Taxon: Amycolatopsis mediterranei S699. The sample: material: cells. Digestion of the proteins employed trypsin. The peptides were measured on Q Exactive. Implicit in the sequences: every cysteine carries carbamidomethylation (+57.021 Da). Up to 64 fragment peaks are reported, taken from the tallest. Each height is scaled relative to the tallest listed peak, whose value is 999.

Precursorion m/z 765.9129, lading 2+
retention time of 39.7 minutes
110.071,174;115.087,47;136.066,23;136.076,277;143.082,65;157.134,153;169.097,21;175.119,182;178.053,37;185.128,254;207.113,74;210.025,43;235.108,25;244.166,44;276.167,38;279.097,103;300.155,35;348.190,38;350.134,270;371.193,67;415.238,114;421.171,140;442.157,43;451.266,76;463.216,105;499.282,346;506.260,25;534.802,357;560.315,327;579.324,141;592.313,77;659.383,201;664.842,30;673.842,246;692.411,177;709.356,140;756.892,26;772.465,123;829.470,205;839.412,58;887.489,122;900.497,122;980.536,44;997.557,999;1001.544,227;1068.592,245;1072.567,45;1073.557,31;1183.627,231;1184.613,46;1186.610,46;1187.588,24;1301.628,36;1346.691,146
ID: IAYDAPAHLQYLR (90%)
Error: +8.0 ppm
Matched intensity: 77%
Bonds covered: 11 of 12
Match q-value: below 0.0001
Protein: Prealbumin-like fold domain-containing protein (RAM_41670, A0A9R0P5Q8)
Protein positions: 151-163
Protein's organism: Amycolatopsis mediterranei
Annotation:
110.071: imm. H
136.076: imm. Y
157.134: a2
169.097: int. AP
175.119: y1
185.128: b2
207.113: int. AY-28
235.108: int. AY
279.097: int. YD
348.190: b3
350.134: int. AYD
415.238: y6^2
421.171: int. AYDA
451.266: y3
463.216: b4
499.282: y8^2
534.802: y9^2
579.324: y4
592.313: y10^2
664.842: y11-18^2
673.842: y11^2
692.411: y5
709.356: y12^2
756.892: parent-18^2
829.470: y6
839.412: b8
900.497: y7
980.536: y8-17
997.557: y8
1068.592: y9
1183.627: y10
1346.691: y11
Looks chimeric with: AASDNANDLVGNLTR (2+), giving b2 143.082, y2 276.167, y5 560.315, y6 659.383, y7 772.465, y8 887.489, y10 1072.567, y11 1186.610